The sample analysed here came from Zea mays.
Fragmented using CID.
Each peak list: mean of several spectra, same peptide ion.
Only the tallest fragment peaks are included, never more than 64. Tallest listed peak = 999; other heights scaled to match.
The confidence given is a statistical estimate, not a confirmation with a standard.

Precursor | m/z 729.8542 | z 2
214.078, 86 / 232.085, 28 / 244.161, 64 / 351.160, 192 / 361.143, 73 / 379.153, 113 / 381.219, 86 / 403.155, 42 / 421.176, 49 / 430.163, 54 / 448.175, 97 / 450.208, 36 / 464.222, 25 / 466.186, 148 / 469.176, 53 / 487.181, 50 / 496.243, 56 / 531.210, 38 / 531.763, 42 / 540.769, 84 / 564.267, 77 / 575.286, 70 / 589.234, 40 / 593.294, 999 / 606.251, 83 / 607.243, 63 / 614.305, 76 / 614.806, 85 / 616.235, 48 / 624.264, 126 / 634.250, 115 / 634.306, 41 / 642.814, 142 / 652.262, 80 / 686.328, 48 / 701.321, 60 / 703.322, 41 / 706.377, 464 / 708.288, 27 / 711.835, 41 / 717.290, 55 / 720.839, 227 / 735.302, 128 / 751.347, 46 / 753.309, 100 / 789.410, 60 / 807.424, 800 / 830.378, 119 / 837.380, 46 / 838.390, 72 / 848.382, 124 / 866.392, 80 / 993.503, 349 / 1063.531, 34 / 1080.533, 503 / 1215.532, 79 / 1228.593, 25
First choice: SSGFSWTLPDHPK
Certainty: 0.99
Runners-up: none
PTMs: none | Molecular formula: C67H95N17O20 | Calculated monoisotopic mass: 1457.6939 Da | From protein: 2,3-bisphosphoglycerate-independent phosphoglycerate mutase (P30792) | Taxon: Zea mays | Order taken from the database: P12-K13
Identified fragments:
214.078, 86 <b(3)-H2O> / 232.085, 28 <?> / 244.161, 64 <y(2)> / 351.160, 192 <a(4)> / 361.143, 73 <b(4)-H2O> / 379.153, 113 <b(4)> / 381.219, 86 <y(3)> / 403.155, 42 <?> / 421.176, 49 <int(FSW)> / 430.163, 54 <?> / 448.175, 97 <b(5)-H2O> / 450.208, 36 <?> / 464.222, 25 <?> / 466.186, 148 <b(5)> / 469.176, 53 <?> / 487.181, 50 <?> / 496.243, 56 <y(4)> / 531.210, 38 <?> / 531.763, 42 <y(9)-H2O++> / 540.769, 84 <y(9)++> / 564.267, 77 <?> / 575.286, 70 <y(5)-H2O> / 589.234, 40 <?> / 593.294, 999 <y(5)> / 606.251, 83 <?> / 607.243, 63 <?> / 614.305, 76 <y(10)++> / 614.806, 85 <y(10)++ M+1> / 616.235, 48 <?> / 624.264, 126 <a(6)> / 634.250, 115 <b(6)-H2O> / 634.306, 41 <y(11)-NH3++> / 642.814, 142 <y(11)++> / 652.262, 80 <b(6)> / 686.328, 48 <y(12)++> / 701.321, 60 <?> / 703.322, 41 <?> / 706.377, 464 <y(6)> / 708.288, 27 <?> / 711.835, 41 <?> / 717.290, 55 <?> / 720.839, 227 <p-H2O++> / 735.302, 128 <b(7)-H2O> / 751.347, 46 <?> / 753.309, 100 <b(7)> / 789.410, 60 <y(7)-H2O> / 807.424, 800 <y(7)> / 830.378, 119 <?> / 837.380, 46 <?> / 838.390, 72 <a(8)> / 848.382, 124 <b(8)-H2O> / 866.392, 80 <b(8)> / 993.503, 349 <y(8)> / 1063.531, 34 <?> / 1080.533, 503 <y(9)> / 1215.532, 79 <b(11)> / 1228.593, 25 <?>